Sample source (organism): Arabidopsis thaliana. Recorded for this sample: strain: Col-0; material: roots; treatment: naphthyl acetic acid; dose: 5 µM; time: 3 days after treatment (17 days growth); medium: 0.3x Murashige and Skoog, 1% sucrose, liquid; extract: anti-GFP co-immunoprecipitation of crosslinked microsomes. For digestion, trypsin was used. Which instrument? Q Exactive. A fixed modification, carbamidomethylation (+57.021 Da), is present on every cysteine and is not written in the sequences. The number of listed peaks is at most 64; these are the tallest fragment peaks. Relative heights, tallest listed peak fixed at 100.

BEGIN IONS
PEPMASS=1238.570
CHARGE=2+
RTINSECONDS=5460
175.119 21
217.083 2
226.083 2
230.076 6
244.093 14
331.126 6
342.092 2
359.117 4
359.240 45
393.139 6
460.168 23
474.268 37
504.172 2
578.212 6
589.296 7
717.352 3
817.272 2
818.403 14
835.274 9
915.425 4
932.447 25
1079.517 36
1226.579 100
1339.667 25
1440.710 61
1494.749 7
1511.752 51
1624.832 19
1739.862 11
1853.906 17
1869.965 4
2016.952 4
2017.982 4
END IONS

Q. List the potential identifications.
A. TDNEYNDLATIFFNTQDDAIR
Probability: 0.99
Alternatives: nothing close

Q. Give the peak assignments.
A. {"175.119": "y1 +R", "359.240": "y3 +AI", "474.268": "y4 +D", "589.296": "y5 +D", "717.352": "y6 +Q", "818.403": "y7 +T", "932.447": "y8 +N", "1079.517": "y9 +F", "1226.579": "y10 +F", "1339.667": "y11 +I", "1440.710": "y12 +T", "1511.752": "y13 +A", "1624.832": "y14 +L", "1739.862": "y15 +D", "1853.906": "y16 +N", "2016.952": "y17 +Y", "217.083": "b2 +TD", "331.126": "b3 +N", "460.168": "b4 +E", "915.425": "y8-NH3", "835.274": "b7-NH3", "226.083": "int NE-H2O", "230.076": "int DN", "244.093": "int NE", "393.139": "int YND"}